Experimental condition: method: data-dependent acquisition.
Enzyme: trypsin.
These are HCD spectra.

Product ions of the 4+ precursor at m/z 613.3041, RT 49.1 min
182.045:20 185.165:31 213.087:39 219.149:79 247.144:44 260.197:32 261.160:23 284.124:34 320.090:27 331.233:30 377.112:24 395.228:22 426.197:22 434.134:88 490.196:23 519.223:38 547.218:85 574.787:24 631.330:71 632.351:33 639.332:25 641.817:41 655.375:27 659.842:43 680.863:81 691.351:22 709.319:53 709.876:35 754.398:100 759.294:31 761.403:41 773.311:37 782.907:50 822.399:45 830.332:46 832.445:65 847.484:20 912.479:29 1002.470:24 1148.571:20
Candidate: [Carbamidomethyl]-DM[Oxidation]GGLPDALFVIDADHEHIAIK
Probability: 75%
Close rivals: D[Carbamidomethyl]M[Oxidation]GGLPDALFVIDADHEHIAIK (prob. 10%)
Localization is not certain.
Precursor neutral mass: 2449.187 Da
Identified fragments, assuming the first: 213.087 PD internal; 219.149 FV-CO internal; 247.144 FV internal; 260.197 y2; 261.160 LF internal; 284.124 PDA internal; 320.090 b2; 331.233 y3; 377.112 b3; 434.134 b4; 519.223 a5; 547.218 b5; 574.787 y10^2; 631.330 y11^2; 680.863 y12^2; 754.398 y13^2; 759.294 b7; 830.332 b8; 847.484 y7; 1148.571 y10